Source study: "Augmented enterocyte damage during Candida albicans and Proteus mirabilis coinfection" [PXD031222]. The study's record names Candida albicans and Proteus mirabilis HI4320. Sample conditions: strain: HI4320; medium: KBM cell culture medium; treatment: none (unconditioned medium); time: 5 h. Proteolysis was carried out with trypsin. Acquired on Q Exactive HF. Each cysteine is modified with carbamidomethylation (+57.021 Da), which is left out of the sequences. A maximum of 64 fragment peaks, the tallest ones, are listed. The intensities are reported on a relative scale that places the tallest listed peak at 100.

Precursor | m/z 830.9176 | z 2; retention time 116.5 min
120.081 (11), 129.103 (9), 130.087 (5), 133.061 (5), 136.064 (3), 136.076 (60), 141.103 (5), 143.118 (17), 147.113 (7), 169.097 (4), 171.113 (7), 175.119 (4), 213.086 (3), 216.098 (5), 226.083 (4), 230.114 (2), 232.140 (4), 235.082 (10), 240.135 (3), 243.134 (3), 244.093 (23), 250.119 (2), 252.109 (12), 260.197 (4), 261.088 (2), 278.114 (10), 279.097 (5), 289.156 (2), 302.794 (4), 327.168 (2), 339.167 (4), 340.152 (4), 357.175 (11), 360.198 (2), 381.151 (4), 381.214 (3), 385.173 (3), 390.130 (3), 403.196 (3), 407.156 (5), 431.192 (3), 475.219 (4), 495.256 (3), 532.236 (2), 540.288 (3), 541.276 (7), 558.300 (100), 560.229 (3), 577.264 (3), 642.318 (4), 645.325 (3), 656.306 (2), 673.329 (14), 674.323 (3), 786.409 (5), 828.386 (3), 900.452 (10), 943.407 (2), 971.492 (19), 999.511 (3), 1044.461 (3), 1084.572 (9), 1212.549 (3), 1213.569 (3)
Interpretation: GLYNELANIDPTQGR, probability 99%
Modifications: none
Chemical formula: C71H113N21O25
Calculated monoisotopic mass: 1659.8216 Da
Intensity explained: 71%
Bond coverage: 10 of 14
Protein: Outer membrane protein A (ompA, B4EVD6)
Residues: 256-270
Species: Proteus mirabilis
Measured neutral mass: 1659.821 Da
Peptide ends: one end was not made by the enzyme
Residues whose order the peaks leave open: G1-L2, Y3-E5, P11-T12
Ion assignments: {"136.076": "imm(Y)", "143.118": "a2", "171.113": "b2", "175.119": "y1", "213.086": "int. DP", "216.098": "int. NE-CO", "226.083": "int. NE-H2O", "230.114": "int. TQ", "232.140": "y2", "243.134": "int. EL", "244.093": "int. NE", "250.119": "int. YN-CO", "278.114": "int. YN", "327.168": "int. PTQ", "339.167": "int. NEL-H2O", "357.175": "int. NEL", "360.198": "y3", "407.156": "int. YNE", "431.192": "b4-NH3", "540.288": "y5-H2O", "541.276": "y5-NH3", "558.300": "y5", "560.229": "b5-NH3", "577.264": "b5", "656.306": "y6-NH3", "673.329": "y6", "786.409": "y7", "900.452": "y8", "971.492": "y9", "1084.572": "y10"}